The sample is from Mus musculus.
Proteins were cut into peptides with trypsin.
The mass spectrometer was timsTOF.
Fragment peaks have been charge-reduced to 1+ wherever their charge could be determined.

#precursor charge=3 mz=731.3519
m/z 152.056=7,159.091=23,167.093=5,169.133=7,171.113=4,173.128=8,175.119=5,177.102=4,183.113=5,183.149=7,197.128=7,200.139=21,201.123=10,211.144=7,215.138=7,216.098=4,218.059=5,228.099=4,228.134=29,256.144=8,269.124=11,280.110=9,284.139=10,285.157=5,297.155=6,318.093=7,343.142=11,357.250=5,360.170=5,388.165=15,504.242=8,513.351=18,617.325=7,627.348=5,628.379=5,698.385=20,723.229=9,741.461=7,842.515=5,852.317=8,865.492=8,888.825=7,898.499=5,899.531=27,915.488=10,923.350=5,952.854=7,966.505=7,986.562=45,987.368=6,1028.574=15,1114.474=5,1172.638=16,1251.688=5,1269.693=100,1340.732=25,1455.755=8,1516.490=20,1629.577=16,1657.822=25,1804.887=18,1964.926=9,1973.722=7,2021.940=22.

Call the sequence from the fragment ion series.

The precursor, m/z 731.3519 with charge state 3+, has neutral mass 2191.034 Da.

y series read C-terminus first; origin at water plus a proton (19.018):
y? 357.250: +338.232 = a gap, not read here
y? 513.351: +156.101 = R
y? 628.379: +115.028 = D
y? 741.461: +113.082 = L/I
y? 842.515: +101.054 = T
y? 899.531: +57.016 = G
y? 986.562: +87.031 = S
y? 1172.638: +186.076 = W
y? 1269.693: +97.055 = P
y? 1340.732: +71.039 = A
y? 1455.755: +115.023 = D
y? 1657.822: +202.067 = a gap that fits A + M, or D + S (order open)
y? 1804.887: +147.065 = F
y? 1964.926: +160.039 = C(+57.02)
y? 2021.940: +57.014 = G
MH+ minus the last y ion: 170.10 = L/I with the terminal +57.02

Reading the b ions from the N-terminus, with a proton (1.007) as the start:
b1 171.113: +170.106 = L/I with the terminal +57.02
b2 228.134: +57.021 = G
b3 388.165: +160.031 = C(+57.02)
b? 852.317: +464.152 = a gap, not read here
b? 923.350: +71.033 = A

What the steps support is [Carbamidomethyl]-LGC[Carbamidomethyl]F<gap 202.067>DAPWSGTLDR<gap 338.232>; they leave the rest open. Each L may be isoleucine.

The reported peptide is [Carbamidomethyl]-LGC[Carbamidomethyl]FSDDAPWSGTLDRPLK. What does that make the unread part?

202.067 = SD (calculated 202.059)
338.232 = PLK (calculated 338.232)
The whole peptide comes to 2191.037 Da, against 2191.034 measured.

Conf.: 0.85
Peak annotations:
- 1269.69: y_11
- 986.56: y_9
- 228.13: b_2
- 899.53: y_8
- 1657.82: y_15
- 1340.73: y_12
- 159.09: imm. W
- 2021.94: y_18
- 200.14: a_2
- 1804.89: y_16
- 513.35: y_4
- 1172.64: y_10
- 388.17: b_3
- 284.14: int PW
- 1964.93: y_17
- 256.14: int PW-CO
- 1455.76: y_13
- 852.32: b_7
- 318.09: int SDD
- 211.14: int PL
- 197.13: int TL-H2O
- 183.15: int PL-CO
- 741.46: y_6
- 215.14: int TL
- 628.38: y_5
- 842.52: y_7
- 218.06: int GC[Carbamidomethyl]
- 360.17: a_3
- 923.35: b_8
- 357.25: y_3
- 1251.69: y_11-H2O
- 171.11: b_1